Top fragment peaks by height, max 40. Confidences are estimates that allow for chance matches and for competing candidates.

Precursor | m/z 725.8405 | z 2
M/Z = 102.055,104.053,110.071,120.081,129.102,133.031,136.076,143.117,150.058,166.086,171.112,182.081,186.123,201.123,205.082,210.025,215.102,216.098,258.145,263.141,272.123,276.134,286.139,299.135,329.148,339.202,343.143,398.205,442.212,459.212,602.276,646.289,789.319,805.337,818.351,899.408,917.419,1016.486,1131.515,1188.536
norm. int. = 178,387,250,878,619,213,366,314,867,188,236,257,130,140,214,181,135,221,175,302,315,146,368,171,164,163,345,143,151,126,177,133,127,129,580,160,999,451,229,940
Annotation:
- 917.42: b9
- 1188.54: b12
- 150.06: y1
- 818.35: b8
- 1016.49: b10
- 104.05: imm(M)
- 286.14: internal DGL
- 272.12: internal VDG
- 143.12: internal GL-28
- 263.14: y2
- 171.11: internal GL
- 1131.52: b11
- 102.06: imm(E)
- 602.28: b6
- 899.41: b9-18
- 215.10: internal VD
- 459.21: b9^2+
Best hit: KVDSGDSEVVDGLM
Posterior probability: 0.99
Chemical formula: C59H99N15O25S
Calculated monoisotopic mass: 1449.6657 Da
Error: +0.5 ppm
Share of listed intensity explained: 55%
Bond coverage: 7 of 13
Protein's organism: Homo sapiens
Observed mass: 1449.666 Da
Peptide ends: one end was not made by the enzyme

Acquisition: The material is from Homo sapiens. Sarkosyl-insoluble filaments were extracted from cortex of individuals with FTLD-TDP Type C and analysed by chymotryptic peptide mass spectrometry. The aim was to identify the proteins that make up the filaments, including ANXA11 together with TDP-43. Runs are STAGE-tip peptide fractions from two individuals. The protein sample was treated with chymotrypsin for digestion. Instrument and fragmentation method: Q Exactive Plus, HCD.